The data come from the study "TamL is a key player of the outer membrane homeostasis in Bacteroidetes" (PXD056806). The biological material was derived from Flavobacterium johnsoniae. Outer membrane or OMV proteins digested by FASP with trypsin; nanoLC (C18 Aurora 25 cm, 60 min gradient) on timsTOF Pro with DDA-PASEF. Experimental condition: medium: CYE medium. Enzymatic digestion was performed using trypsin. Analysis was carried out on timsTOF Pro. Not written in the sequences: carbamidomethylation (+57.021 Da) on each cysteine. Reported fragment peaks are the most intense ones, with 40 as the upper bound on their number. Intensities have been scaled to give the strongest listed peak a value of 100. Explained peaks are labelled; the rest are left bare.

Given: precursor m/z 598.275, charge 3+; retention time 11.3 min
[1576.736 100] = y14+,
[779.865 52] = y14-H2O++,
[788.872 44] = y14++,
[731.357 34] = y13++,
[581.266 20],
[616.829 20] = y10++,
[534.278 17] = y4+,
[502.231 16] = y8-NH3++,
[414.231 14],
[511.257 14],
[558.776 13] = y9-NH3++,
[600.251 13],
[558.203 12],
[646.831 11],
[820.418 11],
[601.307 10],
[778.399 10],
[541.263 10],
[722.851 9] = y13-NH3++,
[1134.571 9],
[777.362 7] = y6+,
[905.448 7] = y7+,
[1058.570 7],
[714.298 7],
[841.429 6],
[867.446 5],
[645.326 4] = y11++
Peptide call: DTDGDGVIDKQDACRK
Certainty: 90%
Chemical formula: C70H117N23O30S | Explained intensity: 67% | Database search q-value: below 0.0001 | Observed mass: 1791.803 Da | Order not fixed by the main ion series: D1-T2, G4-D5, V7-D9, Q11-D12, A13-K16